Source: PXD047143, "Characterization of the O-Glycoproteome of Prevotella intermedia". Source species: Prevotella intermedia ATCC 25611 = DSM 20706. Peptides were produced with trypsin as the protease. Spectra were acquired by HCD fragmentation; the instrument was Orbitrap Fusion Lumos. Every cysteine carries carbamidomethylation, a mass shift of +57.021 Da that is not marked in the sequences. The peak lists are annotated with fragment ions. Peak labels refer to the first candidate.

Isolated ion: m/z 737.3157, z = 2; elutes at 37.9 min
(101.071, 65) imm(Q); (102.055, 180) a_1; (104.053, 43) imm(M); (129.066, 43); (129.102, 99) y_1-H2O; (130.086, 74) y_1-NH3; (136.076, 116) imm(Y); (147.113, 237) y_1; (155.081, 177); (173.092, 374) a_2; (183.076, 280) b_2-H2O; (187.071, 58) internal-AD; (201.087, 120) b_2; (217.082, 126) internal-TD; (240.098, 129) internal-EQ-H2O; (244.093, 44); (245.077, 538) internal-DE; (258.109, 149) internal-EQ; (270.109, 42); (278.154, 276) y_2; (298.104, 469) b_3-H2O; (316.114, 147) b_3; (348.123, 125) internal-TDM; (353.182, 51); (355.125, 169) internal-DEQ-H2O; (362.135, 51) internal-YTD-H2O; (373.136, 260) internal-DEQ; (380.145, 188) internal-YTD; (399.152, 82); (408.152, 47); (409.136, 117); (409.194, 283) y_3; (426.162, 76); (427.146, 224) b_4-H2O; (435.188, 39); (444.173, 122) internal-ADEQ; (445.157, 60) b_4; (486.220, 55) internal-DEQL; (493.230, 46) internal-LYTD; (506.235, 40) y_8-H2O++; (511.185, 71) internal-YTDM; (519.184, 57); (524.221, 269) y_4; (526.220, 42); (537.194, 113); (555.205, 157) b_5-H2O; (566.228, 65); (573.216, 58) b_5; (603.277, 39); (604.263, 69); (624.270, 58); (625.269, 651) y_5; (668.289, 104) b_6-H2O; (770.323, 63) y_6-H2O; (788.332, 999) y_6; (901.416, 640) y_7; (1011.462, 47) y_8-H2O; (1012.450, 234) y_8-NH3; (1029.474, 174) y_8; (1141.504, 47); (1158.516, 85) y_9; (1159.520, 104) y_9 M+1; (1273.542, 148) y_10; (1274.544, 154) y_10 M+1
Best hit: EADEQLYTDMMK (almost certain, 99%)
Modified residues: none
Theoretical neutral mass: 1472.6163 Da
Error: +0.3 ppm
Share of listed intensity explained: 88%
Cleavages seen: 10 of 11
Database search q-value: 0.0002
Observed mass: 1472.617 Da